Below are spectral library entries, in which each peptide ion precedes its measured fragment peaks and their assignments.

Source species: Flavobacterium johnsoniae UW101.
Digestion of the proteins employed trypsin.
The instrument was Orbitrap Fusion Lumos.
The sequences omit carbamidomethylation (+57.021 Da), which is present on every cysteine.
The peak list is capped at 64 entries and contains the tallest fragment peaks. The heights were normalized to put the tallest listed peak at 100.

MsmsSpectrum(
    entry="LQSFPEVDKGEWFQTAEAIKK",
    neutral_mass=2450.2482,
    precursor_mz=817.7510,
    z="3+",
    mz=np.array([159.091, 175.118, 178.209, 180.075, 187.143, 198.086, 199.107, 201.086, 207.112, 208.096, 212.102, 216.097, 225.122, 226.117, 227.101, 230.149, 235.106, 242.149, 244.128, 257.196, 272.123, 275.207, 284.122, 284.138, 294.143, 311.170, 312.154, 326.169, 329.181, 373.170, 388.291, 441.196, 459.327, 528.206, 569.292, 588.371, 659.406, 670.352, 671.358, 674.310, 688.361, 705.329, 755.354, 760.453, 763.340, 768.409, 800.352, 875.454, 888.508, 913.438, 941.427, 988.505, 1035.578, 1088.499, 1089.491, 1105.552, 1221.655, 1222.643, 1407.714, 1536.817, 1588.708, 1650.807, 1651.842, 1654.327]),
    abundance=np.array([28, 19, 12, 11, 12, 18, 21, 12, 19, 23, 11, 13, 42, 15, 68, 15, 20, 100, 11, 14, 15, 34, 12, 14, 16, 50, 15, 25, 43, 16, 12, 31, 12, 18, 24, 16, 14, 17, 22, 49, 13, 16, 24, 22, 12, 11, 12, 19, 18, 19, 23, 36, 30, 11, 14, 21, 25, 14, 45, 11, 15, 13, 22, 12]),
    ion=["immonium W", "", "", "", "", "int(QS-H2O)", "int(PE-CO)", "int(AE)", "int(SF-CO)", "", "", "int(QS)", "b2-NH3", "", "int(PE)", "", "int(SF)", "b2", "int(DK)", "y2-H2O", "int(AEA)", "y2", "", "", "", "b3-H2O", "b3-NH3", "int(PEV)", "b3", "int(TAEA)", "y3", "int(PEVD)", "y4", "", "int(PEVDK)", "y5", "y6", "", "", "", "", "", "", "y7", "", "y13^2", "", "y15^2", "y8", "", "", "y17^2", "y9", "", "", "y19^2", "y10", "", "y12", "", "", "", "", ""]
)
Confidence: 0.99

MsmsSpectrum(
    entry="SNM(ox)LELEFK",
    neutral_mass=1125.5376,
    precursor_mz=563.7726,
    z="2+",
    mz=np.array([115.049, 120.080, 129.101, 130.085, 147.112, 157.060, 167.044, 174.086, 185.055, 197.128, 202.081, 215.138, 225.122, 233.131, 240.097, 243.133, 261.125, 262.084, 267.108, 268.091, 276.169, 277.117, 285.118, 294.180, 326.170, 331.105, 332.090, 349.116, 350.144, 353.180, 354.164, 356.216, 372.175, 390.167, 405.211, 417.178, 423.222, 431.237, 435.232, 445.173, 463.230, 471.233, 479.744, 482.222, 485.258, 510.217, 514.257, 519.241, 523.261, 531.774, 536.305, 568.295, 574.215, 591.242, 623.299, 647.336, 665.347, 752.342, 769.369, 778.429, 788.414, 861.466, 925.463, 1050.471]),
    abundance=np.array([8, 15, 27, 16, 36, 17, 6, 7, 18, 4, 47, 5, 5, 12, 5, 23, 8, 7, 5, 10, 10, 5, 9, 100, 6, 4, 17, 27, 11, 20, 5, 7, 11, 9, 28, 11, 18, 15, 4, 4, 8, 7, 4, 7, 7, 13, 7, 4, 37, 8, 46, 6, 4, 5, 9, 16, 64, 19, 6, 65, 8, 32, 28, 4]),
    ion=["", "immonium F", "y1-H2O", "y1-NH3", "y1", "", "", "a2", "b2-NH3", "", "b2", "int(LE-CO)", "int(LE-H2O)", "int(M(ox)L-CO)", "", "int(LE)", "int(M(ox)L)", "int(NM(ox))", "", "", "y2-H2O", "int(EF)", "b3-CH4SO", "y2", "", "b3-H2O", "b3-NH3", "b3", "", "", "int(ELE-H2O)", "int(LEL)", "int(ELE)", "int(M(ox)LE)", "y3-H2O", "", "y3", "", "", "b4-NH3", "", "", "", "", "int(LELE)", "", "", "int(ELEF)", "", "prec-CH4SO^2", "y4", "", "b5-NH3", "b5", "", "y5-H2O", "y5", "", "b7-CH4SO", "y6", "", "y7-CH4SO", "y7", ""]
)
Confidence: 0.99

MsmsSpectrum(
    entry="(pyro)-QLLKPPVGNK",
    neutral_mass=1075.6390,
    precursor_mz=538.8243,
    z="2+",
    mz=np.array([110.071, 120.080, 129.101, 130.085, 136.075, 147.112, 169.096, 175.118, 187.143, 196.143, 197.127, 201.122, 209.091, 224.138, 225.122, 226.117, 235.143, 242.185, 244.128, 252.133, 261.155, 270.144, 283.139, 294.179, 318.176, 337.222, 351.201, 365.216, 370.224, 391.160, 408.186, 447.265, 465.243, 465.316, 465.775, 466.228, 474.786, 483.254, 497.265, 514.295, 521.268, 529.326, 529.821, 563.352, 576.309, 593.337, 594.324, 611.347, 663.338, 674.372, 722.414, 737.361, 739.442, 749.882, 758.486, 759.472, 762.405, 766.309, 815.507, 816.498, 835.498, 852.523, 930.532, 958.525]),
    abundance=np.array([2, 3, 75, 7, 5, 11, 2, 3, 2, 29, 3, 2, 2, 28, 2, 5, 3, 9, 2, 9, 4, 4, 2, 4, 9, 12, 3, 2, 3, 3, 2, 2, 6, 8, 2, 5, 2, 14, 2, 12, 3, 2, 4, 4, 4, 13, 11, 100, 6, 2, 2, 2, 13, 2, 2, 3, 4, 4, 2, 2, 3, 11, 3, 2]),
    ion=["", "", "y1-H2O", "y1-NH3", "", "y1", "", "", "", "", "a2", "", "", "", "b2", "", "", "int(LK)", "y2-NH3", "", "y2", "", "", "int(PPV)", "y3", "", "int(PPVG)", "", "y7^2", "", "", "", "int(PPVGN)", "", "b9^2", "", "", "", "y5-NH3", "y5", "", "", "prec-H2O^2", "b5", "", "", "y6-NH3", "y6", "", "", "y7-NH3", "", "y7", "", "", "b7", "", "", "", "b8", "y8-NH3", "y8", "b9", ""]
)
Confidence: 0.99

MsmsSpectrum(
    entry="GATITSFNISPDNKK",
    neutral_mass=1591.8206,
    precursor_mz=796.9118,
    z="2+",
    mz=np.array([147.112, 157.096, 169.133, 184.107, 185.091, 187.143, 197.127, 202.117, 212.102, 215.138, 226.117, 230.112, 243.144, 262.117, 275.206, 280.164, 296.195, 297.191, 298.174, 299.133, 313.149, 315.201, 316.185, 318.144, 325.185, 327.128, 331.160, 343.196, 349.149, 372.222, 382.170, 389.249, 414.160, 420.186, 426.232, 438.196, 444.243, 450.196, 455.223, 462.232, 487.248, 495.254, 504.275, 525.228, 542.254, 563.280, 583.316, 584.301, 601.327, 670.348, 671.335, 688.358, 801.442, 898.456, 915.483, 943.478, 1045.524, 1062.550, 1132.557, 1149.581, 1232.617, 1233.605, 1250.627, 1363.709]),
    abundance=np.array([6, 6, 12, 10, 16, 32, 15, 5, 52, 19, 8, 78, 13, 9, 10, 5, 7, 31, 8, 6, 14, 7, 9, 5, 20, 16, 5, 6, 7, 9, 5, 32, 9, 6, 9, 10, 6, 6, 35, 5, 5, 6, 9, 8, 15, 6, 8, 14, 100, 8, 12, 81, 20, 9, 38, 13, 5, 30, 10, 52, 5, 16, 66, 7]),
    ion=["y1", "int(SP-CO)", "", "", "int(SP)", "int(TI-CO)", "int(TI-H2O)", "a3", "b3-H2O", "int(TI)", "", "b3", "int(NK)", "int(FN)", "y2", "int(ISP-H2O)", "", "", "int(ISP)", "", "", "a4", "int(TIT)", "", "b4-H2O", "int(PDN)", "", "b4", "int(SFN)", "y3-NH3", "", "y3", "int(SPDN)", "", "b5-H2O", "", "b5", "int(TSFN)", "int(PDNK)", "int(SFNI)", "y4-NH3", "", "y4", "", "", "", "y5-H2O", "y5-NH3", "y5", "y6-H2O", "y6-NH3", "y6", "y7", "y8-NH3", "y8", "", "y9-NH3", "y9", "y10-NH3", "y10", "y11-H2O", "y11-NH3", "y11", "y12"]
)
Confidence: 0.99

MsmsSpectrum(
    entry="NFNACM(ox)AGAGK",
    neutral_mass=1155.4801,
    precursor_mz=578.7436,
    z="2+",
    mz=np.array([120.080, 129.101, 130.064, 133.042, 147.112, 158.091, 172.075, 175.086, 186.086, 186.123, 204.133, 216.112, 217.096, 234.123, 244.107, 245.091, 261.133, 262.117, 272.102, 275.170, 290.112, 332.191, 333.154, 341.123, 342.107, 343.138, 346.116, 347.137, 355.650, 358.150, 359.133, 361.148, 376.160, 379.109, 385.149, 403.228, 413.144, 430.171, 443.169, 447.197, 486.265, 494.718, 507.168, 526.716, 550.263, 564.187, 629.267, 646.295, 675.220, 693.265, 710.292, 717.331, 720.276, 781.329, 791.314, 814.349, 831.373, 878.345, 895.371, 906.341, 971.397, 988.425, 1035.396, 1052.422]),
    abundance=np.array([36, 8, 9, 2, 5, 3, 2, 11, 3, 4, 19, 2, 20, 100, 3, 15, 3, 39, 2, 9, 3, 22, 3, 2, 8, 4, 3, 3, 3, 3, 10, 3, 10, 3, 2, 21, 2, 2, 2, 4, 9, 3, 3, 2, 16, 2, 2, 20, 2, 2, 29, 27, 2, 34, 7, 9, 47, 10, 54, 4, 2, 9, 4, 13]),
    ion=["immonium F", "y1-H2O", "", "immonium C(cam)", "y1", "int(NA-CO)", "", "", "int(NA)", "y2-H2O", "y2", "", "", "a2", "b2-H2O", "b2-NH3", "", "b2", "", "y3", "", "y4", "int(FNA)", "", "", "", "int(NAC)", "y7-NH3^2", "y7^2", "b3-H2O", "b3-NH3", "", "b3", "int(ACM(ox))", "", "y5", "", "b4-NH3", "", "b4", "y6-CH4SO", "", "", "", "y6", "", "", "y7-CH4SO", "", "y7-NH3", "y7", "y8-CH4SO", "", "y8", "", "", "y9-CH4SO", "y9-NH3", "y9", "", "", "", "", ""]
)
Confidence: 0.99